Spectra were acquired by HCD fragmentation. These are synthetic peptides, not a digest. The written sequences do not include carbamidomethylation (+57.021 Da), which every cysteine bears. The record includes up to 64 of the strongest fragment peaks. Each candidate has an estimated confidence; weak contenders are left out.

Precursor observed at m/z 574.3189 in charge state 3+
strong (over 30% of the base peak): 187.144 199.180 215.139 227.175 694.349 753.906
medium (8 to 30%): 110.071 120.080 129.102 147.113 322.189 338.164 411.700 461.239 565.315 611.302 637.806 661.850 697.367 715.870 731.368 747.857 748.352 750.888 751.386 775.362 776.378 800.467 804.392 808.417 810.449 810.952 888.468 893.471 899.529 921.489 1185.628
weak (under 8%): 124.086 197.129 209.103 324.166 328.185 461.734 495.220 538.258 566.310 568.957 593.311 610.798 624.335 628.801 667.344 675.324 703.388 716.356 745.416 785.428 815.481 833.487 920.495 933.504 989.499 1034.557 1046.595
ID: TLLAHPVTLGEQQWK, probability 0.99
Molecular formula: C79H125N21O22; Monoisotopic mass: 1719.9308 Da; Precursor mass error: +2.4 ppm; Explained intensity: 44%; Cleavages seen: 9 of 14
Peak labels: {"y13++": 753.906, "a2": 187.144, "b2": 215.139, "y10": 1185.628, "int. LAH": 322.189, "y6": 775.362, "y1": 147.113, "y12++": 697.367, "y11++": 661.850, "y14++ isotope": 810.952, "H immonium": 110.071, "y1-H2O": 129.102, "y7": 888.468, "y14++": 810.449, "b8": 833.487, "y8": 989.499, "y10++": 593.311, "b8-H2O": 815.481, "b2-H2O": 197.129}